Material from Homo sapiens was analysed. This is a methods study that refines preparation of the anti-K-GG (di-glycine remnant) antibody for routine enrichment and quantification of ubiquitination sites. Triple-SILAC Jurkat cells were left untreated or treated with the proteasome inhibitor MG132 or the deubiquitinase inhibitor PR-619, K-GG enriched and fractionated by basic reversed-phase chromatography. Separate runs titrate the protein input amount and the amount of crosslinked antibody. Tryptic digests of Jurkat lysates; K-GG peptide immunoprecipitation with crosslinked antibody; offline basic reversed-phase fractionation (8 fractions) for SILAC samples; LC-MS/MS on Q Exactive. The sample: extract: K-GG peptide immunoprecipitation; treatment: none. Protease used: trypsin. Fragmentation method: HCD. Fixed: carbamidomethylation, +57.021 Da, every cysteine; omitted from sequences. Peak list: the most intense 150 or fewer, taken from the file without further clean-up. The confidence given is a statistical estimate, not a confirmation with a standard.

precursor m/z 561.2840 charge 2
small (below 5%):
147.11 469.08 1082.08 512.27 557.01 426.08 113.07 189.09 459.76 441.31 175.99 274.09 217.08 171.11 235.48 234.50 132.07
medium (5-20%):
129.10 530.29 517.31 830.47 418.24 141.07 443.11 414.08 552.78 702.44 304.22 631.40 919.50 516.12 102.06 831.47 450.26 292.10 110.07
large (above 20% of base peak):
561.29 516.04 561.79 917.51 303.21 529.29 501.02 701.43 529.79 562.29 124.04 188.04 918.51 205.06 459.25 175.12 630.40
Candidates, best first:
- GM[Oxidation]SEALVDKR 99%
PTMs: oxidation on M2; Formula: C45H80N14O17S; Monoisotopic mass: 1120.5547 Da; Error: -1.1 ppm; Intensity explained: 69%; Backbone bonds with an ion: 8 of 9; Protein match: RAB11-binding protein RELCH (RELCH, Q9P260); Position in protein: 994-1003
Peak identities:
mz,ion
102.06,Imm-E
141.07,b_2-CH4SO+
175.12,y_1+
189.09,internal SE-CO
205.06,b_2+
217.08,internal SE
274.09,b_3-H2O+
292.10,b_3+
303.21,y_2+
304.22,y_2+ iso1
418.24,y_3+
450.26,y_8-H2O++
459.25,y_8++
459.76,y_8++ iso1
517.31,y_4+
529.29,prec-CH4SO++
529.79,prec-CH4SO++ iso1
530.29,prec-CH4SO++ iso2
561.29,prec++
561.79,prec++ iso1
562.29,prec++ iso2
630.40,y_5+
631.40,y_5+ iso1
701.43,y_6+
702.44,y_6+ iso1
830.47,y_7+
831.47,y_7+ iso1
917.51,y_8+
918.51,y_8+ iso1